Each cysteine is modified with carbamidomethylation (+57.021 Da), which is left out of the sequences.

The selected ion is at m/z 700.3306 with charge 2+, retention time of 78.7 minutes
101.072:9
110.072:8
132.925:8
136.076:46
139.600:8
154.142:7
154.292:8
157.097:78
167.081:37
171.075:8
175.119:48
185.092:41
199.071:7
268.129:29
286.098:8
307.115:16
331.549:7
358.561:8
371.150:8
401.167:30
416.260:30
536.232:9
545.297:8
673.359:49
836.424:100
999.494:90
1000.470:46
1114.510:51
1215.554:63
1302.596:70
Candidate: PSTDYYQELQR (confidence 99%)
Molecular formula: C61H90N16O22
Theoretical neutral mass: 1398.6416 Da
Bonds covered: 9 of 10
Protein: Mucin-1 (MUC1, P15941)
Measured neutral mass: 1398.647 Da
Residues the ladder does not order: L9-Q10
Labelled peaks:
101.072:9 immonium Q
110.072:8 unassigned
132.925:8 unassigned
136.076:46 immonium Y
139.600:8 unassigned
154.142:7 unassigned
154.292:8 unassigned
157.097:78 a2
167.081:37 b2-H2O
171.075:8 unassigned
175.119:48 y1
185.092:41 b2
199.071:7 unassigned
268.129:29 b3-H2O
286.098:8 unassigned
307.115:16 unassigned
331.549:7 unassigned
358.561:8 unassigned
371.150:8 unassigned
401.167:30 b4
416.260:30 y3
536.232:9 unassigned
545.297:8 y4
673.359:49 y5
836.424:100 y6
999.494:90 y7
1000.470:46 unassigned
1114.510:51 y8
1215.554:63 y9
1302.596:70 y10

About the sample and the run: Sampled organism(s): Homo sapiens. Fragment ions were generated by HCD.